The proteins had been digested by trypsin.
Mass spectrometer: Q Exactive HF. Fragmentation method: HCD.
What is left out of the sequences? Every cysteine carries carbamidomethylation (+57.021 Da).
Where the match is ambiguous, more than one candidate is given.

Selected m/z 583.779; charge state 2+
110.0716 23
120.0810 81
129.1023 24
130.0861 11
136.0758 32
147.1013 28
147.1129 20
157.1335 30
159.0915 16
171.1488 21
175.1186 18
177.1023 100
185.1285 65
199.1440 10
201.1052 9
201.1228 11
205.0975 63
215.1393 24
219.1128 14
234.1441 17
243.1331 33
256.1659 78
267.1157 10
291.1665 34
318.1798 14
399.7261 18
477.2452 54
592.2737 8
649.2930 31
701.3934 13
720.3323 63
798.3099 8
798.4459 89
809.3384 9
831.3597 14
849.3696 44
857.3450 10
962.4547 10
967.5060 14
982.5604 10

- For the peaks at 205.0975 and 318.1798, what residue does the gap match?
  A residue mass of 113.0841, that of leucine or isoleucine (L/I), matches the observed gap of 113.0823.

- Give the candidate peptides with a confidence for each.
  GFLEAGDWGSK (99%)

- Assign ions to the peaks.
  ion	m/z
y1 +K	147.11
y2 +S	234.14
y3 +G	291.17
y4 +W	477.25
y5 +D	592.27
y6 +G	649.29
y7 +A	720.33
y8 +E	849.37
y9 +L	962.45
b2 +GF	205.10
b3 +L	318.18
y1-H2O	129.10
y1-NH3	130.09
y8-H2O	831.36
a2	177.10
internal LE-CO	215.14
internal LE	243.13
immonium F	120.08
immonium W	159.09

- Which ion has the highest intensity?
  The peak at m/z 177.1023 is assigned to a2, which represents the first 2 residues (GF), charge 1+, minus CO.

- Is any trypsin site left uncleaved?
  No, none.

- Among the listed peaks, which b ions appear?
  b2 and b3.

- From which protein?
  EF-hand domain-containing protein (CHLRE_12g505250v5, A8IJV3), residues 310 to 320.